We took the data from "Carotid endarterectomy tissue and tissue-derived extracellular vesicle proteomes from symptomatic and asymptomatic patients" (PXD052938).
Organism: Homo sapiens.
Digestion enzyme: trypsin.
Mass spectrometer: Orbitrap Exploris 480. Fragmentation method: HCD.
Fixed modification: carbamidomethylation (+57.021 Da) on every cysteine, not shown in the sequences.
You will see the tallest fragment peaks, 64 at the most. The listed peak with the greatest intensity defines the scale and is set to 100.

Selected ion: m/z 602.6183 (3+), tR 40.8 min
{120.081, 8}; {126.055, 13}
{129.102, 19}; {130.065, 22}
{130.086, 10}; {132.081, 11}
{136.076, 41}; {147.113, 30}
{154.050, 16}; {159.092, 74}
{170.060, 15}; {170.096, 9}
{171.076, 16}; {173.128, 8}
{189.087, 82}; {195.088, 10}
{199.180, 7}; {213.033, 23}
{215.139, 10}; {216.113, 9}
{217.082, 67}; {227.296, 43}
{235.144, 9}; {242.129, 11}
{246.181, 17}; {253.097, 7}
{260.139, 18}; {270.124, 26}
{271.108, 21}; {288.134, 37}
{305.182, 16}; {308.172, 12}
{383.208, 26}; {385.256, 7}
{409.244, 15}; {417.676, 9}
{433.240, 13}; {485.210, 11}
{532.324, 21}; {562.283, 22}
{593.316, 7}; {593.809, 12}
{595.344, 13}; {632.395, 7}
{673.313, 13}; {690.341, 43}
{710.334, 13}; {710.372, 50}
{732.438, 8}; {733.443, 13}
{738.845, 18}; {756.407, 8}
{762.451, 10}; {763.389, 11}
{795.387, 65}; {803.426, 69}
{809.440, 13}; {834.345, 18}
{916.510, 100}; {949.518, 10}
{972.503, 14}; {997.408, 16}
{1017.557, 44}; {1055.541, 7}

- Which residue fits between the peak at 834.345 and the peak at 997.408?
  Here the gap is 163.063, a match for tyrosine (Y) with its residue mass of 163.063.

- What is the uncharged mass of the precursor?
  The value is 1804.833 Da, the product of (m/z − 1.00728) and 3.

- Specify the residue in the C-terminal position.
  K, lysine.

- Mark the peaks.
  y1-H2O	129.102
y1-NH3	130.086
imm Y	136.076
y1	147.113
a2	189.087
b2	217.082
y2	246.181
int LGH	308.172
y3	409.244
b7++	417.676
y5	595.344
y11++	710.334
y6	710.372
y12++	738.845
y13-CH4SO++	763.389
y13++	795.387
y7	809.440
b7	834.345
y8	972.503
b8	997.408
y9-CH4SO	1055.541

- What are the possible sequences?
  - SELGHYM[+15.9949]YVDSVYVK (0.99)

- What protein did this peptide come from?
  MAM domain-containing protein 2 (MAMDC2, Q7Z304), residues 212 to 226.

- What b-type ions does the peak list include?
  b2, b7 and b8.

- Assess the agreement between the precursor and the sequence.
  Theoretical m/z 602.6187; mass error -0.6 ppm.

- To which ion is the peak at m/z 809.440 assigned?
  m/z 809.440: y7, the last 7 residues (VDSVYVK), charge 1+.